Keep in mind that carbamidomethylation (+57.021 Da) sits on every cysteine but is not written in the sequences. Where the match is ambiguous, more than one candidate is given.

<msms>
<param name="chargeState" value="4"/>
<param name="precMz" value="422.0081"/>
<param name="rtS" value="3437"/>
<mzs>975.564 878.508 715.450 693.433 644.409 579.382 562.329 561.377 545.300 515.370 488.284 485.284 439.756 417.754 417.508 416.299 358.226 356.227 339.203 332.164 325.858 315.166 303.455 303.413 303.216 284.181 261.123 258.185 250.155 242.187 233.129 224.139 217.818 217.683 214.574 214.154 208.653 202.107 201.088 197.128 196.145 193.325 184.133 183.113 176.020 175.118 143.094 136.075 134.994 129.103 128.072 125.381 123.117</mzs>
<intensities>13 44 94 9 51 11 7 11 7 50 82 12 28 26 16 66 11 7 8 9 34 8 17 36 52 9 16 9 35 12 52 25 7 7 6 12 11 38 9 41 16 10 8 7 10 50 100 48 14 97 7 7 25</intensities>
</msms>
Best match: QLIKLNPYAEVLKR
Match confidence: 99%
Other possibilities: -
Formula: C78H133N21O20
Error: -0.2 ppm
Intensity explained: 60%
Bond coverage: 9 of 13
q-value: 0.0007
Protein's organism: Drosophila virilis
Measured neutral mass: 1684.003 Da
Stretches of unproven order: Q1-L5
Matched peaks: 175.118 (y1) | 303.216 (y2) | 416.299 (y3) | 208.653 (y3^2) | 515.370 (y4) | 258.185 (y4^2) | 644.409 (y5) | 715.450 (y6) | 358.226 (y6^2) | 878.508 (y7) | 439.756 (y7^2) | 975.564 (y8) | 488.284 (y8^2) | 325.858 (y8^3) | 545.300 (y9^2) | 224.139 (b2-H2O) | 579.382 (b5-NH3) | 693.433 (b6-NH3) | 214.154 (a2) | 417.508 (precursor-H2O^4) | 417.754 (precursor-NH3^4) | 201.088 (internal-AE) | 233.129 (internal-PY-CO) | 242.187 (internal-IK) | 261.123 (internal-PY) | 356.227 (internal-KLN) | 136.075 (Imm-Y)

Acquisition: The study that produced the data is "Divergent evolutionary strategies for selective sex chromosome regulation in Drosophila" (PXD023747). In terms of species, the sample is from Drosophila virilis. The sample: treatment: FLAG pull-down of MSL2vir-FLAG; extract: anti-FLAG affinity purification, on-bead tryptic digest. Proteolysis was carried out with trypsin. Instrument used: Q Exactive HF. Fragmentation used: HCD.